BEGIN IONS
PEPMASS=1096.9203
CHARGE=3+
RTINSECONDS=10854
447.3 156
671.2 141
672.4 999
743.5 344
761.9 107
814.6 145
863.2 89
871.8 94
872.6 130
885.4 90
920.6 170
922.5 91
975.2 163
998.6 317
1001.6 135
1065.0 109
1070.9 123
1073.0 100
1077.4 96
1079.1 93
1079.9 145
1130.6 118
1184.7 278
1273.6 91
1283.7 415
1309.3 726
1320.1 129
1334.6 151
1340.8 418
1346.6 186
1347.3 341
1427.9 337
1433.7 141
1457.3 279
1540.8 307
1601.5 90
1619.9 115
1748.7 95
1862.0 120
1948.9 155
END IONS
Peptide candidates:
1) (+229.16)-LSAQGQAISVVGSLSSM(+15.99)SPLEEEAPQAK(+229.16): firm, 99%
Theoretical neutral mass: 3287.7325 Da
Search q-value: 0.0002
Source protein: Symplekin (SYMPK, Q92797)
Position in protein: 493-520
Order not shown by the fragments: L1-I8, S9-V10, G12-L14, S15-L20, P25-Q26
Peak identities: 672.4 [y4], 1309.3 [b24 2+], 1340.8 [y10 or b12], 1283.7 [b11], 743.5 [y5], 1427.9 [b13 or y11], 998.6 [b8], 1540.8 [b14], 1457.3 [b27 2+], 1184.7 [b10], 975.2 [y16 2+ or b18 2+], 447.3 [y2], 1948.9 [y16 or b18], 814.6 [b6 or b15 2+], 1079.9 [b20 2+], 671.2 [y10 2+ or b12 2+], 1001.6 [y7], 872.6 [y6], 1862.0 [y15 or b17], 1130.6 [y8], 761.9 [b14-H2O 2+], 1748.7 [y14], 1273.6 [b23 2+], 922.5 [b17-H2O 2+ or y15-H2O 2+]

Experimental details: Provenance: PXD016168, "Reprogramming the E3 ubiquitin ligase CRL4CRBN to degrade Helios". The sample comes from Homo sapiens. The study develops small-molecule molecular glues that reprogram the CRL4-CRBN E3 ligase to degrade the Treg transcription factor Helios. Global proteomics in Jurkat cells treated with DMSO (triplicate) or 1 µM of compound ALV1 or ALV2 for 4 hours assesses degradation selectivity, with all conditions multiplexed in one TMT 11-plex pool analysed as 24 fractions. The sample: run type: fraction series; strain: Jurkat; material: cells; health: T-cell acute lymphoblastic leukemia cell line; time: 4 hours; tmt channels: vehicle (DMSO) x3, ALV1 1 µM, ALV2 1 µM; fraction: 7. The proteins were cleaved with trypsin. These are CID spectra acquired on Orbitrap Fusion Lumos. Fragments were measured at unit resolution, so match them within 0.5 m/z.